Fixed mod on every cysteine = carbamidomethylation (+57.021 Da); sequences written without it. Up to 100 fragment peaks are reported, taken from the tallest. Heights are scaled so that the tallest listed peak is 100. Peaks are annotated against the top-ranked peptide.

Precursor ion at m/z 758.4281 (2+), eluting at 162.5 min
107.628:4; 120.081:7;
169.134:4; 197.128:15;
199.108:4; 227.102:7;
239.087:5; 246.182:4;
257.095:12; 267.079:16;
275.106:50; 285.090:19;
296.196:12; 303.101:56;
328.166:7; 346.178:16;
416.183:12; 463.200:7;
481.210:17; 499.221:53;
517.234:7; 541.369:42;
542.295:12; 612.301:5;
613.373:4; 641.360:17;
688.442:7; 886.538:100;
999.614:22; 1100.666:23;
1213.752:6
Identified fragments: y2 (246.182); y5 (541.369); y6 (688.442); y8 (886.538); y9 (999.614); y10 (1100.666); y11 (1213.752); b2 (303.101); b3 (416.183); b4 (517.234); b2-H2O (285.090); b4-H2O (499.221); b5-H2O (612.301); a2 (275.106); internal PV-CO (169.134); internal PV (197.128); internal PT (199.108); internal PVV (296.196); internal MLT-H2O (328.166); internal MLT (346.178); internal PTFPV (542.295); internal PTFPVV (641.360); imm F (120.081)
Proposed peptide: (ac)-EMLTLPTFPVVVK (strong)
Formula: C72H118N14O19S
Calculated monoisotopic mass: 1514.8418 Da
Error: -0.1 ppm
Matched intensity: 88%
Bond coverage: 7 of 12
Protein match: Synapsin-2 (Syn2, Q64332)
Protein positions: 258-270
Organism: Mus musculus
Observed mass: 1514.842 Da
Residues whose order the peaks leave open: E1-M2, P6-T7, P9-V11, V12-K13

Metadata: Material from Mus musculus was analysed. Sample details: material: whole brain lysate immunoprecipitate; treatment: anti-Gαo IP, GTPγS; dose: 100 µM nucleotide; extract: gel plug in-gel tryptic digest. The peptides come from proteins digested with trypsin. Which instrument? Q Exactive Plus.